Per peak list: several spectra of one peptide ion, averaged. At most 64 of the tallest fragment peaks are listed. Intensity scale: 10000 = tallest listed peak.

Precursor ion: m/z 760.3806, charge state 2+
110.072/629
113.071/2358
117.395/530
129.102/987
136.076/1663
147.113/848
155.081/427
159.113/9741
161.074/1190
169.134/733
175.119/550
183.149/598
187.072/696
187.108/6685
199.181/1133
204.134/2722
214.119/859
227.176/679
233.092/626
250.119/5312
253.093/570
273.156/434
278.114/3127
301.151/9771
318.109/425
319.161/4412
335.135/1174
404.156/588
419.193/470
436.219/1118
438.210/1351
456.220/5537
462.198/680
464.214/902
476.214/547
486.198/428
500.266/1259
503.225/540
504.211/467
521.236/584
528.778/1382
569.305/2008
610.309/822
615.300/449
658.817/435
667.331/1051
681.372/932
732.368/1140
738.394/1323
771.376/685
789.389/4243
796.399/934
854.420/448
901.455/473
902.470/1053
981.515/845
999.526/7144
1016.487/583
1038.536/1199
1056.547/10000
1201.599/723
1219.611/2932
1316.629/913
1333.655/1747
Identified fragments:
y1 147.113
y2 204.134
y3 319.161
y4 456.220
y5 569.305
y6 732.368
y7 789.389
y8 902.470
y9 999.526
y9²⁺ 500.266
y10 1056.547
y10²⁺ 528.778
y11 1219.611
y11²⁺ 610.309
y12 1333.655
y12²⁺ 667.331
b2 187.108
b3 301.151
b4 464.214
b5 521.236
b11 1201.599
b12 1316.629
b12²⁺ 658.817
y1-H2O 129.102
y4-H2O 438.210
b5-H2O 503.225
b5-NH3 504.211
a2 159.113
a3 273.156
a4 436.219
int GP 155.081
int VN 214.119
int NY-CO 250.119
int HN(deam) 253.093
int NY 278.114
int NYG 335.135
int PLGYIH 681.372
Imm-H 110.072
Imm-Y 136.076
Putative IDs: {"SVNYGPLGYIHN(deam)GK": "firm"}
Formula: C69H102N18O21; Theoretical neutral mass: 1518.7467 Da; Matched intensity: 84%; Bond coverage: 12 of 13; Species: Escherichia coli

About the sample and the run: Derived from Escherichia coli. For these spectra the fragmentation method was HCD.